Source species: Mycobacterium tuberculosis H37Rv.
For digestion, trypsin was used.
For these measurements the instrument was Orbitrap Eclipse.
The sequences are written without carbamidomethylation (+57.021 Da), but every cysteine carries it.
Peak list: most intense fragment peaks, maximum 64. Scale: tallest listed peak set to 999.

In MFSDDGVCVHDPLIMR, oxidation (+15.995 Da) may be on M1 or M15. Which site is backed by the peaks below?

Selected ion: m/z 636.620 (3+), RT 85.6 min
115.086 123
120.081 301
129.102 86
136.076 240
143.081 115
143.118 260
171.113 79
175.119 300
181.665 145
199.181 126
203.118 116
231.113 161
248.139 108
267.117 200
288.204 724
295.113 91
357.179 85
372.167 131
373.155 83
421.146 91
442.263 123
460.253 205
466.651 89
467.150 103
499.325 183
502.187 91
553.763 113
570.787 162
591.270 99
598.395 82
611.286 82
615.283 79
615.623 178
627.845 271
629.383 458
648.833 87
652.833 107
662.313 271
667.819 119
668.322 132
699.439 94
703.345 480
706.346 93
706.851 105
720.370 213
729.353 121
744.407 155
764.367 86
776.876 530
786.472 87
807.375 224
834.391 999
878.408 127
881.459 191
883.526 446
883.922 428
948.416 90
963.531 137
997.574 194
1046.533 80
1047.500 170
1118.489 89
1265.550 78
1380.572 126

M1 carries the modification: M(ox)FSDDGVCVHDPLIMR. The signal assigned to y9 2+ at 570.787, y5 at 629.383 and y14 2+ at 807.375 is compatible with M1 and not with M15.

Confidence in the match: 99%
Marked peaks: 629.383 [y5] | 120.081 [immonium F] | 175.119 [y1] | 807.375 [y14 2+] | 267.117 [a2] | 570.787 [y9 2+] | 231.113 [b2-CH4SO] | 744.407 [y6] | 706.851 [y12 2+ iso1] | 706.346 [y12 2+] | 295.113 [b2] | 648.833 [y11 2+]